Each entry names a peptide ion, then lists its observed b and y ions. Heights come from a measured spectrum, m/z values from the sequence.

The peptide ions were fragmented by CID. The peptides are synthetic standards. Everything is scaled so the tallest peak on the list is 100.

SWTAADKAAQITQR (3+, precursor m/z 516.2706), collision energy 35
175.119 [2] y1; 274.119 [38] b2; 303.178 [2] y2;
323.188 [3] y5^2; 358.706 [9] y6^2; 375.166 [6] b3;
404.225 [15] y3; 416.203 [2] b8^2; 446.203 [3] b4;
451.722 [6] b9^2; 458.272 [4] y8^2; 517.241 [2] b5;
551.304 [27] y10^2; 572.293 [10] b11^2; 586.823 [33] y11^2;
622.817 [2] b12^2; 632.267 [1] b6; 637.347 [100] y12^2;
645.368 [6] y5; 716.405 [1] y6; 787.442 [2] y7;
831.400 [2] b8; 902.437 [3] b9; 1030.495 [2] b10

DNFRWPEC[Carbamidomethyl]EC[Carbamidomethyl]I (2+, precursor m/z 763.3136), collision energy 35
230.077 [2] b2; 292.133 [11] y2; 377.146 [1] b3;
421.175 [5] y3; 533.247 [41] b4; 553.230 [2] b8^2;
581.206 [16] y4; 617.751 [8] b9^2; 648.779 [15] y9^2;
697.766 [100] b10^2; 705.800 [6] y10^2; 710.248 [6] y5;
719.326 [90] b5; 807.301 [83] y6; 816.379 [5] b6;
945.421 [28] b7; 993.380 [42] y7; 1105.452 [17] b8;
1149.482 [10] y8; 1234.495 [28] b9; 1296.550 [3] y9

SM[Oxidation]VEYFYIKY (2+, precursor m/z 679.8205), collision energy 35
235.075 [10] b2; 310.176 [42] y2; 334.143 [8] b3;
423.260 [10] y3; 463.186 [9] b4; 562.787 [4] y8^2;
586.324 [20] y4; 589.284 [11] b9^2; 626.249 [12] b5;
636.305 [4] y9^2; 733.392 [17] y5; 773.317 [17] b6;
896.455 [24] y6; 936.381 [20] b7; 1025.498 [30] y7;
1049.465 [100] b8; 1124.566 [44] y8; 1177.560 [8] b9

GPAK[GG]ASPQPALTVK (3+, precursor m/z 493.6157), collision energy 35
226.119 [7] b3; 313.666 [3] b6^2; 314.705 [25] y6^2;
347.229 [2] y3; 362.193 [3] b7^2; 426.222 [68] b8^2;
427.261 [51] y8^2; 460.313 [3] y4; 468.257 [14] b4;
470.777 [11] y9^2; 474.749 [14] b9^2; 506.295 [4] y10^2;
531.350 [3] y5; 539.294 [11] b5; 566.809 [1] b11^2;
617.333 [1] b12^2; 626.326 [21] b6; 627.364 [12] y11^2;
628.403 [100] y6; 662.883 [10] y12^2; 666.867 [2] b13^2;
756.461 [2] y7; 851.437 [6] b8; 853.514 [2] y8

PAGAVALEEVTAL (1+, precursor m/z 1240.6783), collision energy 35
396.224 [6] b5; 467.261 [10] b6; 580.345 [14] b7;
709.388 [24] b8; 838.430 [54] b9; 845.461 [1] y8;
937.499 [100] b10; 1038.547 [58] b11; 1109.584 [94] b12

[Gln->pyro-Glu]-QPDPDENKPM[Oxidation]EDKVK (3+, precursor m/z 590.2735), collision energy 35
209.092 [16] b2; 245.155 [2] y4^2; 246.181 [2] y2;
324.119 [12] b3; 374.276 [5] y3; 421.172 [4] b4;
431.721 [25] y7^2; 489.303 [5] y4; 495.768 [20] y8^2;
502.720 [2] b9^2; 536.199 [20] b5; 552.790 [37] y9^2;
617.311 [32] y10^2; 618.346 [9] y5; 665.241 [9] b6;
674.824 [27] y11^2; 723.351 [100] y12^2; 762.320 [2] b13^2;
765.381 [2] y6; 779.284 [2] b7; 780.864 [14] y13^2;
811.854 [7] b14^2; 862.434 [7] y7

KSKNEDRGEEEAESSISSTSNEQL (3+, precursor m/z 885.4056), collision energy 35
260.160 [2] y2; 389.203 [2] y3; 429.725 [1] b7^2;
458.272 [2] b4; 503.246 [2] y4; 522.757 [4] b9^2;
587.315 [8] b5; 590.278 [4] y5; 651.800 [10] b11^2;
687.318 [14] b12^2; 691.326 [4] y6; 702.342 [8] b6;
751.840 [42] b13^2; 778.358 [8] y7; 795.356 [21] b14^2;
838.872 [18] b15^2; 858.443 [4] b7; 865.390 [19] y8;
895.414 [39] b16^2; 915.464 [1] b8; 938.930 [38] b17^2;
976.938 [4] y18^2; 978.474 [4] y9; 982.446 [24] b18^2;
1032.969 [30] b19^2; 1034.451 [4] y19^2; 1065.506 [4] y10;
1076.485 [27] b20^2; 1098.972 [1] y20^2; 1133.507 [36] b21^2;
1152.538 [7] y11; 1155.994 [2] y21^2; 1173.549 [2] b10;
1198.028 [100] b22^2; 1220.041 [3] y22^2; 1262.057 [14] b23^2;
1263.557 [10] y23^2; 1281.580 [2] y12; 1302.592 [2] b11;
1352.618 [2] y13; 1481.660 [1] y14

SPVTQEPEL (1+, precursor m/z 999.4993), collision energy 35
358.197 [10] y3; 385.208 [3] b4; 487.240 [4] y4;
513.267 [9] b5; 615.298 [3] y5; 642.309 [100] b6;
716.346 [9] y6; 739.362 [2] b7; 815.415 [1] y7;
868.405 [12] b8; 912.467 [1] y8

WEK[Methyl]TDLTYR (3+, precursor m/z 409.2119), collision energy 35
169.595 [41] y2^2; 175.119 [3] y1; 220.119 [8] y3^2;
229.624 [3] b3^2; 276.661 [5] y4^2; 280.147 [2] b4^2;
316.129 [8] b2; 338.182 [50] y2; 384.698 [3] y6^2;
394.203 [17] b6^2; 439.230 [56] y3; 444.727 [5] b7^2;
455.753 [27] y7^2; 520.275 [100] y8^2; 552.314 [25] y4;
559.287 [1] b4; 674.314 [9] b5; 787.398 [4] b6

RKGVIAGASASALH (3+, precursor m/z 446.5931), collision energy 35
156.077 [24] y1; 269.161 [13] y2; 277.692 [18] b5^2;
285.203 [4] b2; 293.153 [13] y6^2; 313.211 [27] b6^2;
328.672 [5] y7^2; 340.198 [13] y3; 341.722 [21] b7^2;
342.225 [6] b3; 357.182 [3] y8^2; 377.240 [63] b8^2;
392.701 [9] y9^2; 420.756 [55] b9^2; 427.230 [73] y4;
456.275 [14] b10^2; 498.267 [67] y5; 499.791 [24] b11^2;
527.288 [3] y12^2; 535.309 [17] b12^2; 554.377 [35] b5;
585.299 [100] y6; 591.851 [50] b13^2; 625.414 [26] b6;
656.336 [28] y7; 682.436 [12] b7; 713.358 [62] y8;
753.473 [17] b8; 784.395 [19] y9; 840.505 [1] b9;
1069.611 [1] b12

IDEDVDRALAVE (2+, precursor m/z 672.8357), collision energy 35
229.118 [16] b2; 318.166 [21] y3; 358.161 [4] b3;
457.714 [4] b8^2; 473.188 [5] b4; 502.287 [5] y5;
514.256 [21] b9^2; 549.775 [11] b10^2; 558.780 [7] y10^2;
572.256 [25] b5; 599.309 [5] b11^2; 616.294 [4] y11^2;
658.388 [11] y6; 687.283 [4] b6; 773.415 [18] y7;
843.384 [14] b7; 872.484 [7] y8; 914.421 [7] b8;
987.511 [5] y9; 1027.505 [100] b9; 1098.543 [2] b10;
1116.553 [5] y10

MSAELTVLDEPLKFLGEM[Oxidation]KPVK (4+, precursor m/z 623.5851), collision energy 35
219.080 [1] b2; 468.276 [1] y12^3; 511.290 [2] y13^3;
532.244 [1] b5; 549.632 [2] y14^3; 587.327 [6] y15^3;
654.032 [9] y17^3; 691.727 [8] y18^3; 701.910 [2] y12^2;
714.376 [2] b13^2; 734.741 [10] y19^3; 758.420 [31] y20^3;
766.431 [6] y13^2; 782.409 [2] b21^3; 787.910 [100] b14^2;
804.428 [3] y7; 823.945 [9] y14^2; 880.487 [9] y15^2;
930.021 [3] y16^2; 980.545 [4] y17^2

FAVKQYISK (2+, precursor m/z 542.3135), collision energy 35
219.113 [44] b2; 234.145 [33] y2; 318.181 [9] b3;
347.229 [9] y3; 369.203 [2] b6^2; 383.727 [5] y6^2;
425.745 [1] b7^2; 433.261 [100] y7^2; 446.276 [6] b4;
468.779 [50] y8^2; 510.292 [27] y4; 574.335 [8] b5;
638.351 [52] y5; 737.398 [15] b6; 766.446 [76] y6;
850.482 [49] b7; 865.514 [48] y7; 936.551 [6] y8;
937.514 [23] b8

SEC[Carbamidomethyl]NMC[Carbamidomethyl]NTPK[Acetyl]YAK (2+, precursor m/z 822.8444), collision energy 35
377.113 [6] b3; 381.213 [19] y3; 432.235 [1] y7^2;
491.155 [6] b4; 512.250 [1] y8^2; 551.319 [3] y4;
577.770 [2] y9^2; 622.196 [27] b5; 632.741 [2] b10^2;
648.372 [100] y5; 714.807 [64] y11^2; 749.419 [34] y6;
779.328 [4] y12^2; 782.227 [19] b6; 863.462 [39] y7;
896.270 [9] b7; 997.317 [29] b8; 1023.493 [66] y8;
1154.533 [21] y9; 1264.475 [13] b10; 1268.576 [17] y10;
1427.539 [17] b11; 1428.607 [7] y11; 1498.576 [13] b12